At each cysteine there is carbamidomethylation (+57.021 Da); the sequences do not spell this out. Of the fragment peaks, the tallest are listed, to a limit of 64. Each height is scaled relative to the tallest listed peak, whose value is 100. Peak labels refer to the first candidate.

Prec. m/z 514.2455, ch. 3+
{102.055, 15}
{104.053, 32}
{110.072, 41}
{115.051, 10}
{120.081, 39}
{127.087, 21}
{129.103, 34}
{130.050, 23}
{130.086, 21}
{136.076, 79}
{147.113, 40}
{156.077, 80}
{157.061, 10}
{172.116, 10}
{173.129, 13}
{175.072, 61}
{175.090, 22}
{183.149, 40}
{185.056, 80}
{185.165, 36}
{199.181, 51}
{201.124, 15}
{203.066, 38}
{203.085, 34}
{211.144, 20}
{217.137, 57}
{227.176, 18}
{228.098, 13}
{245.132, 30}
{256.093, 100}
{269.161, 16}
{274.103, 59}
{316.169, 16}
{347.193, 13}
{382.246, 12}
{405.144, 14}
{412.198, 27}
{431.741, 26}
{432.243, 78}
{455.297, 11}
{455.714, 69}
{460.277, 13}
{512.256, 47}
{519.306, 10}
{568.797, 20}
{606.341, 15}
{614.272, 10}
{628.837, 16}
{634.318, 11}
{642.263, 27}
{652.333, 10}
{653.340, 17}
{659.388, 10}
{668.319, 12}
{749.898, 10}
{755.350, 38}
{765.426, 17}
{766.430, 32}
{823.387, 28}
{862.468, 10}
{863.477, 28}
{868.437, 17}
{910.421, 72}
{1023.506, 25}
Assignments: 156.077 (y1+) | 269.161 (y2+) | 382.246 (y3+) | 519.306 (y4+) | 606.341 (y5+) | 823.387 (y7+) | 412.198 (y7++) | 910.421 (y8+) | 455.714 (y8++) | 1023.506 (y9+) | 512.256 (y9++) | 568.797 (y10++) | 634.318 (y11++) | 203.066 (b2+) | 274.103 (b3+) | 405.144 (b4+) | 185.056 (b2-H2O+) | 256.093 (b3-H2O+) | 175.072 (a2+) | 173.129 (LS-CO internal) | 175.090 (AM-CO internal) | 199.181 (LL-CO internal) | 201.124 (LS internal) | 203.085 (AM internal) | 217.137 (ML-CO internal) | 227.176 (LL internal) | 245.132 (ML internal) | 316.169 (AML internal) | 104.053 (immonium M) | 110.072 (immonium H)
First choice: DSAMLLSGCSHLLH
Confidence: very high, 99%
Competing matches: nothing close
Modifications: only the fixed ones | Formula: C64H105N19O21S2 | Precursor mass error: -1.8 ppm | Backbone bonds with an ion: 11 of 13 | Protein: UDP-glucuronosyltransferase 1A1 (UGT1A1, P22309) | Protein's organism: Homo sapiens | Neutral mass: 1539.715 Da

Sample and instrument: Organism of origin: Homo sapiens. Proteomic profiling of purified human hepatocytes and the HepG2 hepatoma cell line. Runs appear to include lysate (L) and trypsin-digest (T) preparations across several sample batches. Conditions of this sample: method: Q Exactive, LC-MS/MS. Fragmentation | HCD.